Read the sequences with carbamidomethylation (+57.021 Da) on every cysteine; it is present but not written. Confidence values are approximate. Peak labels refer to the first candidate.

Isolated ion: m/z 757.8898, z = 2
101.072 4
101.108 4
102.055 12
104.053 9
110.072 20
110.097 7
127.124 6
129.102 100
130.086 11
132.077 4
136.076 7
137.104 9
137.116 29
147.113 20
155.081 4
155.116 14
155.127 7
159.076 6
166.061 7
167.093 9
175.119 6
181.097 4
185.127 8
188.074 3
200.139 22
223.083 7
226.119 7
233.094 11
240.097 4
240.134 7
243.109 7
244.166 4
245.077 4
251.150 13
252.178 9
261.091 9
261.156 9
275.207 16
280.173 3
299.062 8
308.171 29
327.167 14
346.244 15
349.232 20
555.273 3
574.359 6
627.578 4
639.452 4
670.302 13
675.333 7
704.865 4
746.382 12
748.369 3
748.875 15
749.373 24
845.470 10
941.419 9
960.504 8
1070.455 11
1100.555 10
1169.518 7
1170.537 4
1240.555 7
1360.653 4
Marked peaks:
y(1): 147.113
y(2): 275.207
y(3): 346.244
y(5): 574.359
y(8): 845.470
y(9): 960.504
y(13): 1360.653
b(1): 155.116
b(3): 327.167
b(5): 555.273
b(6): 670.302
b(9): 941.419
b(10): 1070.455
b(11): 1169.518
b(12): 1240.555
y(1)-H2O: 129.102
y(1)-NH3: 130.086
a(1): 127.124
prec-H2O^2: 748.875
prec-NH3^2: 749.373
imm. K: 101.108
imm. E: 102.055
Possible identities:
* (+26.02)-KGDEVDGVDEVAKK - 85%
Theoretical neutral mass: 1513.7624 Da
Matched intensity: 48%
Protein: Poly [ADP-ribose] polymerase 1 (PARP1, P09874)
Protein positions: 209-222
Stretches of unproven order: G2-D3, E4-V5, G7-D9

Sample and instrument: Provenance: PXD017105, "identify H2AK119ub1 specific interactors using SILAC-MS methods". The analysed material came from Homo sapiens. Conditions of this sample: strain: HEK293T; material: nuclear extract pull-down; extract: mononucleosome pull-down, in-gel digest; bait: H2AK119ub1 mononucleosome and unmodified H2A mononucleosome mixed. Proteins were cut into peptides with trypsin. Run on Q Exactive, fragmented with HCD.